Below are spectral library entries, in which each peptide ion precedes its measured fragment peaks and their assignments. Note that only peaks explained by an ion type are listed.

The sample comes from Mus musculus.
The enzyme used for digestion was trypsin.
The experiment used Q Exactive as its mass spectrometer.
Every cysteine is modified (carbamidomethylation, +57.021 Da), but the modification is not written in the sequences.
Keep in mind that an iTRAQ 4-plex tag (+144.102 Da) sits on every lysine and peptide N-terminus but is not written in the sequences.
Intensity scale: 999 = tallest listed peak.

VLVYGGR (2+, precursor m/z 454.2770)
112.087 70 immonium R-NH3
136.076 332 immonium Y
145.108 644 tag ion
158.092 254 y1-NH3
175.119 415 y1
215.114 95 y2-NH3
216.182 178 a1
232.140 81 y2
244.177 257 b1
272.135 255 y3-NH3
278.113 56 internal YGG
289.162 126 y3
357.262 205 b2
428.335 59 a3
435.199 368 y4-NH3
452.225 379 y4
456.331 181 b3
534.267 63 y5-NH3
551.294 434 y5
647.353 52 y6-NH3
664.378 999 y6
How sure: very strong

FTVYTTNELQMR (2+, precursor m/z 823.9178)
120.081 189 immonium F
136.076 347 immonium Y
145.109 703 tag ion
158.092 224 y1-NH3
175.119 999 y1
292.178 197 b1
393.224 192 b2
492.292 219 b3
547.300 184 y4
992.483 212 y8
1155.547 324 y9
1254.615 138 y10
1355.673 153 y11
How sure: very strong

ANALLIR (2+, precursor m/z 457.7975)
112.087 60 immonium R-NH3
145.108 301 tag ion
158.092 317 y1-NH3
175.119 999 y1
188.151 123 a1
216.146 149 b1
271.176 188 y2-NH3
288.203 57 y2
299.171 114 internal NAL
330.190 77 b2
373.232 90 a3
384.261 84 y3-NH3
401.226 460 b3
401.286 74 y3
486.315 77 a4
514.312 395 b4
514.371 80 y4
585.408 126 y5
627.396 107 b5
682.427 53 y6-NH3
699.451 390 y6
How sure: strong
Could also be: ANAIIIR - very weak